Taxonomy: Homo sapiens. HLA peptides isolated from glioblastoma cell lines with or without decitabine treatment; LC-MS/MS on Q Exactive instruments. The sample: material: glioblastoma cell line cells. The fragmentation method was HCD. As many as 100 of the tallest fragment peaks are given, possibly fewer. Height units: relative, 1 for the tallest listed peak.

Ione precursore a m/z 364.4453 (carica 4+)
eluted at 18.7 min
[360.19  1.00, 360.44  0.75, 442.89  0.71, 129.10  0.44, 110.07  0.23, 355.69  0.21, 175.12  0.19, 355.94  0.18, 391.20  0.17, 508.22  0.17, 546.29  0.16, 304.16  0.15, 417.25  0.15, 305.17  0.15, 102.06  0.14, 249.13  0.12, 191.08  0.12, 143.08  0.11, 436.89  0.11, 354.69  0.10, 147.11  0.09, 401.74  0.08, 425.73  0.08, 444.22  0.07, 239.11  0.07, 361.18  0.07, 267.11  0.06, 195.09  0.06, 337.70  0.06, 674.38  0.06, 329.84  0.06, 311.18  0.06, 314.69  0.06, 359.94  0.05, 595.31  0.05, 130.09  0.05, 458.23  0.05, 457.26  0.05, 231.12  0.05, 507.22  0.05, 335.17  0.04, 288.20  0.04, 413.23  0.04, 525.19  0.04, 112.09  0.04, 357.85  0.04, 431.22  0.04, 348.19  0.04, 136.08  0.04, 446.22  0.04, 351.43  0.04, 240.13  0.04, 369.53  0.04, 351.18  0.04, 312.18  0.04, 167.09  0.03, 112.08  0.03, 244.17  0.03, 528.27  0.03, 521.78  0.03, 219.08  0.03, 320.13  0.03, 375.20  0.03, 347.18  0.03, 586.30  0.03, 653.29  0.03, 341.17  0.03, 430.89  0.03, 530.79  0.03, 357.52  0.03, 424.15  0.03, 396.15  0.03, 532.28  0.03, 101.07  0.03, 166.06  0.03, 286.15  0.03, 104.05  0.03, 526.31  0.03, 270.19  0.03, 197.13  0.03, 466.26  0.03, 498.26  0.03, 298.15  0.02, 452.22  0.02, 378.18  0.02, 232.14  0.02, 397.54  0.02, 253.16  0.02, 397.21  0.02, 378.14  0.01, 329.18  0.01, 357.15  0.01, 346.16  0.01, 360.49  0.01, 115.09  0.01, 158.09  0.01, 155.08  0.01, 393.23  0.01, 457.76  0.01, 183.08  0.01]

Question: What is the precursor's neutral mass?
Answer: Result 1453.752 Da; calc: (m/z − 1.00728) × 4.

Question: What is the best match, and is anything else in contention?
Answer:
* KHEEEKKELER | 99%

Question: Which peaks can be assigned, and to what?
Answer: 360.19 is precursor-NH3^4 | 360.44 is precursor-NH3^4 13C | 442.89 is y10^3 | 110.07 is immonium H | 175.12 is y1 | 391.20 is b6^2 | 546.29 is y4 | 304.16 is y2 | 417.25 is y3 | 102.06 is immonium E | 249.13 is b2-NH3 | 401.74 is y6^2 | 239.11 is int(HE-CO) | 267.11 is int(HE) | 337.70 is y5^2 | 674.38 is y5 | 311.18 is y7^3 | 359.94 is precursor-H2O^4 | 595.31 is y9^2 | 457.26 is y7-H2O^2 | 507.22 is b4-NH3 | 112.09 is immonium R-NH3 | 528.27 is y4-H2O | 521.78 is y8-H2O^2 | 586.30 is y9-H2O^2 | 653.29 is b5 | 530.79 is y8^2 | 396.15 is int(HEE) | 286.15 is y2-H2O | 466.26 is y7^2 | 298.15 is y9^4 | 378.18 is b3-NH3 | 397.54 is y9^3 13C | 397.21 is y9^3 | 378.14 is int(HEE-H2O) | 329.18 is y5-NH3^2 | 158.09 is y1-NH3 | 393.23 is y6-NH3^2